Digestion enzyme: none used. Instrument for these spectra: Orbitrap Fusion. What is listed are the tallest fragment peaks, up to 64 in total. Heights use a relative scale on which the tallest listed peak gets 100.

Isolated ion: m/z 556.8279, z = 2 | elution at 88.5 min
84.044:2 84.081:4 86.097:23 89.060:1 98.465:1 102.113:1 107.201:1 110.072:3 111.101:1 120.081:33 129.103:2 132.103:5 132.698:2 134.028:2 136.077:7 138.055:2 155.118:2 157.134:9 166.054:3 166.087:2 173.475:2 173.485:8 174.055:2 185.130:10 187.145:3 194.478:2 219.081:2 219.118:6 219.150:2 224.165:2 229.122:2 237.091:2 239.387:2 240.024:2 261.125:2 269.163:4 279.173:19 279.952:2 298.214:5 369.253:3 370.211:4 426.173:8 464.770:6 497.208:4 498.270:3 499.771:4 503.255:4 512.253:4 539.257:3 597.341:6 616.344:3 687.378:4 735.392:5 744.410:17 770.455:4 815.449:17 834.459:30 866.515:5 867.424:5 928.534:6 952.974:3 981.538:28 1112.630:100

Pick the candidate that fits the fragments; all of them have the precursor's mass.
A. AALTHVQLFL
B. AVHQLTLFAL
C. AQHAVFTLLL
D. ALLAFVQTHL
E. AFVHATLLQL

The answer is D. b and y ions matched to peaks: 3 for A, 2 for B, 2 for C, 12 for D and 2 for E.

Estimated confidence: 99%
Assignments: 84.04 -> imm(Q-NH3), 86.10 -> imm(L/I), 110.07 -> imm(H), 120.08 -> imm(F), 132.10 -> y1, 157.13 -> a2, 185.13 -> b2, 269.16 -> y2, 298.21 -> b3, 369.25 -> b4, 370.21 -> y3, 464.77 -> y8^2, 498.27 -> y4, 597.34 -> y5, 744.41 -> y6, 815.45 -> y7, 928.53 -> y8